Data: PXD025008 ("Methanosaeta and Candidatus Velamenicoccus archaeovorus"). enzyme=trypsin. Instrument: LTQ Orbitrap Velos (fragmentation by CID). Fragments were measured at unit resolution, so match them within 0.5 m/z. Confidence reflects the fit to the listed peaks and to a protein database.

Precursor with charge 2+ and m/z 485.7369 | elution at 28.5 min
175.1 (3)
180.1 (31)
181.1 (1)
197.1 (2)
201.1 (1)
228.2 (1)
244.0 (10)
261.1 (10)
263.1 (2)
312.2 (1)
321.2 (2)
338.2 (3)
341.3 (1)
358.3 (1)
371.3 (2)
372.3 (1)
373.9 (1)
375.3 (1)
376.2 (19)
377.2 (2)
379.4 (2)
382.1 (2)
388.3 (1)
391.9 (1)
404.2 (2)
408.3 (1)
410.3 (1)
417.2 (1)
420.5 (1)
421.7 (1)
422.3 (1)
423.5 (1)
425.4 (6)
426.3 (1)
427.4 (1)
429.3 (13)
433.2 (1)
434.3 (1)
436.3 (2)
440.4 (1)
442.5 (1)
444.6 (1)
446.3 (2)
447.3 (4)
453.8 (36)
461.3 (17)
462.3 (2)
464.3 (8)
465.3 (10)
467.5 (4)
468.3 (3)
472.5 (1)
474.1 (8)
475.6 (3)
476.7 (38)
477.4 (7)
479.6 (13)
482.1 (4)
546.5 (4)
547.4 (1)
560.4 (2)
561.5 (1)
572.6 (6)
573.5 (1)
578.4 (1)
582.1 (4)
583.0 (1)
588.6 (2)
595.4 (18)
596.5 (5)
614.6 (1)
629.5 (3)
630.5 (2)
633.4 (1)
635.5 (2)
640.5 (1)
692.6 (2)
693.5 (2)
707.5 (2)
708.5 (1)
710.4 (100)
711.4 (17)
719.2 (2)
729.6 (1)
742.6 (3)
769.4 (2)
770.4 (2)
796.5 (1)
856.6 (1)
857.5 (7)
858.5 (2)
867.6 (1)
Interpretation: LM(ox)DIGSYR
Match probability: 99%
Modifications: oxidation on M2
Matched intensity: 57%
Cleavages seen: 6 of 7
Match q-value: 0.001
Measured neutral mass: 969.459 Da
Residues whose order the peaks leave open: I4-G5
Peak labels:
175.1: y_1
261.1: b_2
321.2: y_2-NH3
338.2: y_2
376.2: b_3
377.2: b_3 iso1
425.4: y_3
426.3: y_3 iso1
429.3: y_7++
461.3: a_4
464.3: y_4-H2O
465.3: y_4-NH3
476.7: precursor-H2O++
546.5: b_5
547.4: b_5 iso1
595.4: y_5
596.5: y_5 iso1
710.4: y_6
711.4: y_6 iso1
857.5: y_7
858.5: y_7 iso1